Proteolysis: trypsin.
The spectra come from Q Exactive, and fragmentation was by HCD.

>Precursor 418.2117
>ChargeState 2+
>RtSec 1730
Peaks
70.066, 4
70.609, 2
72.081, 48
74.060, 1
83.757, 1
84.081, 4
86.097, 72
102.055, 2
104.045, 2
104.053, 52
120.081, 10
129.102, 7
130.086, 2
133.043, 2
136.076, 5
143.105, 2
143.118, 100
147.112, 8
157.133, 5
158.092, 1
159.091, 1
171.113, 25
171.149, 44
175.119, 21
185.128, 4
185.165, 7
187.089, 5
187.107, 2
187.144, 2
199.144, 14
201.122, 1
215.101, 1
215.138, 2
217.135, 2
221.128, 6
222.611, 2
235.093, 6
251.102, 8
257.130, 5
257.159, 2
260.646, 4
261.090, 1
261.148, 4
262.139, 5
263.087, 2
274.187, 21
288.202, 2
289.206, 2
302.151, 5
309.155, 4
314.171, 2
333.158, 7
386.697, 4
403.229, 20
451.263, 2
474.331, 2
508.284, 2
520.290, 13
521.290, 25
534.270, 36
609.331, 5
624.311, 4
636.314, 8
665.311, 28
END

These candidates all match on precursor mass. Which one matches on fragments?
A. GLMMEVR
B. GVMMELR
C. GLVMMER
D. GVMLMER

It's A: GLMMEVR. How many b and y ions match? 8 for A, 2 for B, 4 for C and 1 for D.

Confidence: 0.98
What each peak is: 72.081 is Imm-V | 86.097 is Imm-L/I | 102.055 is Imm-E | 104.053 is Imm-M | 143.118 is a2 | 158.092 is y1-NH3 | 171.113 is b2 | 175.119 is y1 | 235.093 is int. MM-CO | 257.159 is y2-NH3 | 261.090 is int. ME | 263.087 is int. MM | 274.187 is y2 | 302.151 is b3 | 333.158 is y5²⁺ | 403.229 is y3 | 534.270 is y4 | 665.311 is y5